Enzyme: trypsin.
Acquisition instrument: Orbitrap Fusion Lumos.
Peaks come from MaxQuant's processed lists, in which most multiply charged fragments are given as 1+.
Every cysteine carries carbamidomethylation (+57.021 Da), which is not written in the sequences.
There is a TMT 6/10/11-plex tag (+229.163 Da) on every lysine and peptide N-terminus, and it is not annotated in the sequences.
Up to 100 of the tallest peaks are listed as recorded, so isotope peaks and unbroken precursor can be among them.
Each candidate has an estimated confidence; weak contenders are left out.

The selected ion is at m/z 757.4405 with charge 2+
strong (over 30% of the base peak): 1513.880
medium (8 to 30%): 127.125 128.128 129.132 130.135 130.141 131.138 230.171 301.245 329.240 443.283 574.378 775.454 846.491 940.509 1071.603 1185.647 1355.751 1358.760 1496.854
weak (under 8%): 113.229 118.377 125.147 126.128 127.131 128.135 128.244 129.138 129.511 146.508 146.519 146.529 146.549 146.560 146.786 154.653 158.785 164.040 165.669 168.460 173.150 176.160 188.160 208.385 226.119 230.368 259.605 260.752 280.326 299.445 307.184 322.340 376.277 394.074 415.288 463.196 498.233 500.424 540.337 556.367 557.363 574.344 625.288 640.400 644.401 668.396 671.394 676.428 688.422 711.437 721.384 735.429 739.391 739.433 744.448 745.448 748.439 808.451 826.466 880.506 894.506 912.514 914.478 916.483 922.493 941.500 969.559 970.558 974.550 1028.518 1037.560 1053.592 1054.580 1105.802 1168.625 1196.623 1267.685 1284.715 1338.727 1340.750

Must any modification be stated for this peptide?
Nope.

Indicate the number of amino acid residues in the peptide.
Residues: 10.

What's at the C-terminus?
K, lysine.

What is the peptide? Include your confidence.
VNPQASNPTK
Probability correct: 99%
Not ruled out: -

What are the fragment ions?
376.277 y1
574.378 y3
688.422 y4
775.454 y5
846.491 y6
974.550 y7
1071.603 y8
1185.647 y9
329.240 b1
443.283 b2
540.337 b3
668.396 b4
739.433 b5
826.466 b6
940.509 b7
1037.560 b8
556.367 y3-18
671.394 y4-17
1053.592 y8-18
1054.580 y8-17
1168.625 y9-17
808.451 b6-18
922.493 b7-18
301.245 a1
415.288 a2
640.400 a4
711.437 a5
912.514 a7
748.439 precursor-18^2+
1513.880 precursor
226.119 internal PQ
498.233 internal PQASN
230.171 intact tag
126.128 reporter ion
127.125 reporter ion
127.131 reporter ion
128.128 reporter ion
128.135 reporter ion
129.132 reporter ion
129.138 reporter ion
130.135 reporter ion
130.141 reporter ion
131.138 reporter ion

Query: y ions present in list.
y1, y3, y4, y5, y6, y7, y8 and y9.

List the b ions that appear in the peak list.
b1, b2, b3, b4, b5, b6, b7 and b8.

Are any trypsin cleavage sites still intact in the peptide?
None present.